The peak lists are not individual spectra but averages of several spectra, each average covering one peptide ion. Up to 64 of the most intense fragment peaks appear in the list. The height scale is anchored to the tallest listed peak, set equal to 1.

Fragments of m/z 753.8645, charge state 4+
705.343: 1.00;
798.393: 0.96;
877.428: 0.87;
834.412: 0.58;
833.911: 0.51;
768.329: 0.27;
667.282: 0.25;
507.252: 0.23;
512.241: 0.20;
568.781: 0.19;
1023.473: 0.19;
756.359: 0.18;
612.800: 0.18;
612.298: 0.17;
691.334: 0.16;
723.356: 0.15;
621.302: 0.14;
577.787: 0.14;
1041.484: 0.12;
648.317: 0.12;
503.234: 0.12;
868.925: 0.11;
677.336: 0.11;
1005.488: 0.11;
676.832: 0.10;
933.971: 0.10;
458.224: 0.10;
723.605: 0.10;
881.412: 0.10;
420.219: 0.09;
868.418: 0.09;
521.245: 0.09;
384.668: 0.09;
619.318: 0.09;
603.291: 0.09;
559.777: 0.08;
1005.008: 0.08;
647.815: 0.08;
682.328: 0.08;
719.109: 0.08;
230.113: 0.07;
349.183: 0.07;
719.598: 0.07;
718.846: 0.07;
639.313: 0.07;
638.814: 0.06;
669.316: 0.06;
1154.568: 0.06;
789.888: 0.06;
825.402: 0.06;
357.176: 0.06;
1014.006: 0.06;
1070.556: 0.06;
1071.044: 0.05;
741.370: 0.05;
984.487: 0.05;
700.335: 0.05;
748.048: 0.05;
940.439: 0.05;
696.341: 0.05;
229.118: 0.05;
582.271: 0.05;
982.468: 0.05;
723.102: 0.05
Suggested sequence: DIQM[Carbamidomethyl]TQSPSTLSASVGDRVTITC[Carbamidomethyl]SASSR
Confidence: very high, 99%
Also possible: none close
Chemical formula: C120H206N38O48S2 | Calculated monoisotopic mass: 3011.4288 Da | Bond coverage: 17 of 27
Matched peaks: b2 = 229.118, internal-TQ = 230.113, y3 = 349.183, b3 = 357.176, y7²⁺ = 384.668, y4 = 420.219, y5 = 507.252, y11²⁺ = 619.318, y6 = 667.282, y12²⁺ = 676.832, y12²⁺ M+1 = 677.336, y13-H2O²⁺ = 696.341, y13²⁺ = 705.343, y7 = 768.329, y15²⁺ = 798.393, y16-NH3²⁺ = 825.402, y16²⁺ = 833.911, y16²⁺ M+1 = 834.412, y17-H2O²⁺ = 868.418, y17-H2O²⁺ M+1 = 868.925, y17²⁺ = 877.428, y8 = 881.412, y18²⁺ = 933.971, y9 = 982.468, y19²⁺ = 984.487

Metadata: Note that fragmentation was by HCD.